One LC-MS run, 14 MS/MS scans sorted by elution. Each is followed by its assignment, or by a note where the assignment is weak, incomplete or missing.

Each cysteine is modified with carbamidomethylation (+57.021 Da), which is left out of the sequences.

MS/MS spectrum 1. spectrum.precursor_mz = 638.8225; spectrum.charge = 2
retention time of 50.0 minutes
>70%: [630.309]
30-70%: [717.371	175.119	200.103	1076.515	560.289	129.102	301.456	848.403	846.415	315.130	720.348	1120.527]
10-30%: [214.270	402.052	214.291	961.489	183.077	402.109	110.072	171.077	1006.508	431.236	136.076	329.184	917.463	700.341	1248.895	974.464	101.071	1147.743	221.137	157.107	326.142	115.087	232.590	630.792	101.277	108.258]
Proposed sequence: RNFALDEAGQR
Certainty: 0.99
Error: -1.2 ppm
Annotation: immonium Q 101.071 | y1-H2O 157.107 | y1 175.119 | y4 431.236 | y5 560.289 | parent-NH3 2+ 630.309 | b6-NH3 700.341 | b6 717.371 | b7 846.415 | b8 917.463 | b9 974.464 | y9 1006.508 | y10 1120.527

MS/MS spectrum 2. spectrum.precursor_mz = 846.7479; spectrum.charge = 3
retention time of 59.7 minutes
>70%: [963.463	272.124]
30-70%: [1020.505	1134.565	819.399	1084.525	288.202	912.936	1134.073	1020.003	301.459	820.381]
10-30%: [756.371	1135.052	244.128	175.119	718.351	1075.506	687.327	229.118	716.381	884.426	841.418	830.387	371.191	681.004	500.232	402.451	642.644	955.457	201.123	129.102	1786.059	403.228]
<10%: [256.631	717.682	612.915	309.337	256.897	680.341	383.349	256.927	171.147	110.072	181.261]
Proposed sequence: DGVVEITGKHEERQDEHGFISR
Certainty: 0.90
Error: -1.6 ppm
Annotation: immonium H 110.072 | y1 175.119 | int IS 201.123 | int VE 229.118 | a3 244.128 | b3 272.124 | b4 371.191 | b5 500.232 | y11 2+ 687.327 | y6 716.381 | y19 3+ 756.371 | y13 2+ 820.381 | y14 2+ 884.426 | y15 2+ 912.936 | y16 2+ 963.463 | y17 2+ 1020.003 | y17 2+ M+1 1020.505 | y18 2+ 1084.525

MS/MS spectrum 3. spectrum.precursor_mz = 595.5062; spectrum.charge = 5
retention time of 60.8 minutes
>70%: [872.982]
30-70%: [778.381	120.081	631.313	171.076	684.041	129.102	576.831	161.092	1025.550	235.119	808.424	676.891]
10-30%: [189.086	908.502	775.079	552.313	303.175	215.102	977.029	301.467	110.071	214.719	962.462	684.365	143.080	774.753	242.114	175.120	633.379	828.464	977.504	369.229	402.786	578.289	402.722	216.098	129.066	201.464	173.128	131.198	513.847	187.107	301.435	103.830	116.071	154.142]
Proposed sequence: TSAGSFTGSQPHAPASHSLPARPPPPAPPR
Certainty: 0.90
Error: -2.0 ppm
Annotation: immonium H 110.071 | immonium F 120.081 | int AG 129.066 | a2 161.092 | b2-H2O 171.076 | y1 175.120 | b2 189.086 | int SQ 216.098 | int PH 235.119 | b3-H2O 242.114 | y3 369.229 | y11 2+ 576.831 | y12 2+ 633.379 | y13 2+ 676.891 | y20 3+ 684.041 | y23 3+ 774.753 | y24 3+ 808.424 | y8 828.464 | y17 2+ 872.982 | y18 2+ 908.502 | y19 2+ 977.029 | y20 2+ 1025.550

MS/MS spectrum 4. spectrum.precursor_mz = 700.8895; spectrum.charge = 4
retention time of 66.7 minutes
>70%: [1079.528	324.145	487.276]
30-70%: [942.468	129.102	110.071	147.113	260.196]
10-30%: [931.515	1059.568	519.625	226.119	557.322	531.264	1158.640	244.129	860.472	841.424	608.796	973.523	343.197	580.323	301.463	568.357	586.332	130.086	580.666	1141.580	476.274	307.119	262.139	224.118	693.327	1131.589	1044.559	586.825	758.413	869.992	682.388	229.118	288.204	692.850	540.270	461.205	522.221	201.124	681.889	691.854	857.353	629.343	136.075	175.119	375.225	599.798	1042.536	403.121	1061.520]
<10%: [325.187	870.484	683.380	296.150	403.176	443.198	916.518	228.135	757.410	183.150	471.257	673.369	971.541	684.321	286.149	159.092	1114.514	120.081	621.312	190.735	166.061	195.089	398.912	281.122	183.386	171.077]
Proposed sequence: RREEAPSLRPVAPPISAGGYQPRPAK
Certainty: 0.90
Error: +1.2 ppm
Annotation: y1-H2O 129.102 | y1-NH3 130.086 | immonium Y 136.075 | y1 147.113 | y2-NH3 201.124 | b4 2+ 286.149 | b13 3+ 487.276 | b14 3+ 519.625 | b15 3+ 557.322 | y5 568.357 | b16 3+ 586.332 | b12-NH3 2+ 673.369 | b12 2+ 681.889 | b12 2+ M+1 682.388 | b16-H2O 2+ 869.992 | b16-NH3 2+ 870.484 | y18 2+ 931.515 | b19 2+ 971.541 | y9 973.523 | y10 1044.559 | y11 1131.589

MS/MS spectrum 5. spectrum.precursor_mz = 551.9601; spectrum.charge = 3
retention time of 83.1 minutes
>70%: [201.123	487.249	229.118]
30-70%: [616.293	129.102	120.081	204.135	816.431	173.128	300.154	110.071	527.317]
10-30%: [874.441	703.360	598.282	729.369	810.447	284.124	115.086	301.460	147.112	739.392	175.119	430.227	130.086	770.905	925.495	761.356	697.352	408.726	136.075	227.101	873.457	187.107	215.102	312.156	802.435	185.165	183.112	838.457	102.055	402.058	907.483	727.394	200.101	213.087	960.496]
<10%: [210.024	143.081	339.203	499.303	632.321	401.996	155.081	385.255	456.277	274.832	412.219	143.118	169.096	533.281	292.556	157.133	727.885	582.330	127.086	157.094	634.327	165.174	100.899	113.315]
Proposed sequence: VDIKAPDVSLEGPEGK
Certainty: 0.99
Error: -2.2 ppm
Annotation: immonium E 102.055 | y1-H2O 129.102 | y1-NH3 130.086 | y1 147.112 | a2 187.107 | y2 204.135 | b2 215.102 | int APD 284.124 | int LEG 300.154 | int PDV 312.156 | y4-H2O 412.219 | y4 430.227 | b4 456.277 | y5 487.249 | b5 527.317 | y6-H2O 598.282 | y6 616.293 | y7 729.369 | b7 739.392 | b8 838.457 | b9-H2O 907.483 | b9 925.495

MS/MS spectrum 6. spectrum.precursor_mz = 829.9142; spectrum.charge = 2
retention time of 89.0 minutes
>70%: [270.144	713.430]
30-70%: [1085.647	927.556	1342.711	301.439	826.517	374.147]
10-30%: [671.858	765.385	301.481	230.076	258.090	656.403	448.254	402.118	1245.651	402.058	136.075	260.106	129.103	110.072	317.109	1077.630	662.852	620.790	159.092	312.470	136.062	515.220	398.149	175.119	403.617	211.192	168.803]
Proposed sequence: NDSPCGTTIGPILASR
Certainty: 0.99
Error: +2.7 ppm
Annotation: y1 175.119 | b2 230.076 | int PC 258.090 | b3 317.109 | y6 656.403 | y13-H2O 2+ 662.852 | y13 2+ 671.858 | y7 713.430 | y8 826.517 | y9 927.556 | y11 1085.647 | y12 1245.651 | y13 1342.711

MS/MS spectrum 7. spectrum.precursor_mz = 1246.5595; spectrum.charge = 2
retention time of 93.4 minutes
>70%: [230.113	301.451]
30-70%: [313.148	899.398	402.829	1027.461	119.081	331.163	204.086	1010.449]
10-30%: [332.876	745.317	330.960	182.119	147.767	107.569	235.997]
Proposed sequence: TQTVCDFTNGELVQHQEWDGK
Certainty: 0.60
Not ruled out: anything else, probability 0.40
Annotation: b2 230.113 | b3-H2O 313.148 | b3 331.163 | y6-NH3 745.317 | y7 899.398 | y8-NH3 1010.449 | y8 1027.461

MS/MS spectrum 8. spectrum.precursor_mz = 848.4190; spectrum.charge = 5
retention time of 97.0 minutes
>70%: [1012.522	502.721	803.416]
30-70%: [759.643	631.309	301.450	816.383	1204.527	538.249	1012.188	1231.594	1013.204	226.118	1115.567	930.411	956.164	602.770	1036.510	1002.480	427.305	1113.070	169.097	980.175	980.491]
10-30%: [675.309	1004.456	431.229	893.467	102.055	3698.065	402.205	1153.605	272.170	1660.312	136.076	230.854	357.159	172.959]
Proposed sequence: AHVHVSEEDAEPAGMLQVLGPKPTLPEGTEDTVKEDAANR
Certainty: 0.90
Error: -0.3 ppm
Annotation: immonium E 102.055 | int PA 169.097 | int PAG 226.118 | int PAGM 357.159 | y7 2+ 402.205 | y4 431.229 | b9 2+ 502.721 | b10 2+ 538.249 | b11 2+ 602.770 | y6 675.309 | y7 803.416 | y15 2+ 816.383 | y25 3+ 893.467 | y27 3+ 956.164 | b9 1004.456 | y29 3+ 1012.188 | y29 3+ M+1 1012.522 | y21 2+ 1113.070 | b11 1204.527 | b35 3+ 1231.594 | b32-NH3 2+ 1660.312

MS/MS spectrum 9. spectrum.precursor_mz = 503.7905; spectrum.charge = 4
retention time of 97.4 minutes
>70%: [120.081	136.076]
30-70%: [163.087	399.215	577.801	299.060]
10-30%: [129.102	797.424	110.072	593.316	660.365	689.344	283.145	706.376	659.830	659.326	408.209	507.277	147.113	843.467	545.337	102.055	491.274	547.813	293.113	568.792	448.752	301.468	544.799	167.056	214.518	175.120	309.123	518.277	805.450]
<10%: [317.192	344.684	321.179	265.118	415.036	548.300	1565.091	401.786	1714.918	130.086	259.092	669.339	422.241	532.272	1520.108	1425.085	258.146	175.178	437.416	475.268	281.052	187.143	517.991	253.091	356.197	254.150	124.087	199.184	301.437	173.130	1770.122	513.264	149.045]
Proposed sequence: KKPAGPSVSELIVQAVSSSK
Certainty: 0.90
Error: +0.8 ppm
Annotation: immonium E 102.055 | b2 2+ 129.102 | y1-NH3 130.086 | y1 147.113 | y3 321.179 | y7-H2O 2+ 344.684 | y4 408.209 | b10 2+ 491.274 | y5 507.277 | b11 2+ 547.813 | y7-NH3 689.344 | y7 706.376 | y8 805.450

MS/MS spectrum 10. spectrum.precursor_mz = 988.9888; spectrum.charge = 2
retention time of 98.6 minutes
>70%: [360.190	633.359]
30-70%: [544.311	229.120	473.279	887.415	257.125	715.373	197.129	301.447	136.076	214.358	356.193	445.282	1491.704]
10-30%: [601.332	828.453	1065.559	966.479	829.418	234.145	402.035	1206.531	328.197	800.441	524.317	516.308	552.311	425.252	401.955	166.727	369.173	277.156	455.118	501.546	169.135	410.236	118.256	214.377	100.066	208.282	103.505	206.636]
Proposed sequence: VEVSAPDVDVHGPDWNLK
Certainty: 0.90
Error: -0.5 ppm
Annotation: b2 229.120 | y7 829.418 | y8 966.479 | y9 1065.559 | y13 1491.704

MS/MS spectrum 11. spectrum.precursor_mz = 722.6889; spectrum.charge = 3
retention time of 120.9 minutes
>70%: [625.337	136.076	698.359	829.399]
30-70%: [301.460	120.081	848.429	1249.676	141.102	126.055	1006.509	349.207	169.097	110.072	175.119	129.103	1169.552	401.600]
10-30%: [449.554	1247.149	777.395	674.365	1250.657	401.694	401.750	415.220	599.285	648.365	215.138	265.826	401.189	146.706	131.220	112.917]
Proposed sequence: HSGFLGVMPAYSAAEDALTTK
Certainty: 0.90
Error: -0.7 ppm
Annotation: immonium H 110.072 | immonium F 120.081 | y1-H2O 129.103 | immonium Y 136.076 | int PA-CO 141.102 | int PA 169.097 | int LT 215.138 | y3 349.207 | b6 599.285 | y6 648.365 | b7 698.359 | y7 777.395 | b8 829.399 | y8 848.429 | y10 1006.509 | y11 1169.552

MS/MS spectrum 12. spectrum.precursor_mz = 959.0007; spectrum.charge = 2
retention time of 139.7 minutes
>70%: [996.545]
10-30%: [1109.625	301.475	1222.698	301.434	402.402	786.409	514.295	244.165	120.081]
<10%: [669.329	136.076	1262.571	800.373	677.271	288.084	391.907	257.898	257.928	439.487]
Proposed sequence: DSYTEVLLPLGSQPELR
Certainty: 0.90
Error: -1.2 ppm
Protein: Acyl-CoA thioesterase 9 (ACOT9, A0A8W4FG64)
Annotation: immonium Y 136.076 | y4 514.295 | b6-H2O 677.271 | y7 786.409 | y9 996.545 | y10 1109.625 | y11 1222.698

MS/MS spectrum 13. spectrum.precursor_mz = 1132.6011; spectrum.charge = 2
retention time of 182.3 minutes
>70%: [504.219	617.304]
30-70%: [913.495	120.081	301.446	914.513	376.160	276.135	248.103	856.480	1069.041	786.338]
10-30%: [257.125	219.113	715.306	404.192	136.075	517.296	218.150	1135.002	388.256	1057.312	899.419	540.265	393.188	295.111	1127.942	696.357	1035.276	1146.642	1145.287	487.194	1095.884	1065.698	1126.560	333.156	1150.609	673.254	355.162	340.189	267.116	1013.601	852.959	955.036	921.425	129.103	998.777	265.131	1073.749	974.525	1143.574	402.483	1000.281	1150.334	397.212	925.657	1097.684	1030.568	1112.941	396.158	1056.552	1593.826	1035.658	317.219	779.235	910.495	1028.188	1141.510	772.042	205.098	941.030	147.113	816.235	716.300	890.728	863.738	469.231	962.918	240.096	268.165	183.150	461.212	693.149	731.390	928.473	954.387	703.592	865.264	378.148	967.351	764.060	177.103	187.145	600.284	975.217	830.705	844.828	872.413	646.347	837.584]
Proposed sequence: AAISNTITSCVFQLLQEAGIK
Certainty: 0.90
Error: -0.3 ppm
Annotation: immonium F 120.081 | y1-H2O 129.103 | y1 147.113 | y3 317.219 | y4 388.256 | y5 517.296 | y10 1146.642 | y14 1593.826

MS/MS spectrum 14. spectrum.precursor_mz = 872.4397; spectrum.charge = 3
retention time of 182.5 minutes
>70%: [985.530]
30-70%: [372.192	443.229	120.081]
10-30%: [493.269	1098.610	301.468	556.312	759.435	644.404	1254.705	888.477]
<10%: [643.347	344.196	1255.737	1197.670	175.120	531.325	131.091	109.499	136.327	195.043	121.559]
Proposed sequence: (pyro)-QLFALSCTAEEQGVLPEDLSGVIR
Certainty: 0.99
Error: +0.9 ppm
Annotation: immonium F 120.081 | y1 175.120 | a3 344.196 | b3 372.192 | b4 443.229 | y9 2+ 493.269 | y5 531.325 | b5 556.312 | b6 643.347 | y6 644.404 | y7 759.435 | y8 888.477 | y9 985.530 | y10 1098.610 | y11 1197.670 | y12 1254.705

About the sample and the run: The sample material stems from Sus scrofa domesticus. The protease used was trypsin. The fragmentation method was HCD, and the measurements were made on Q Exactive HF.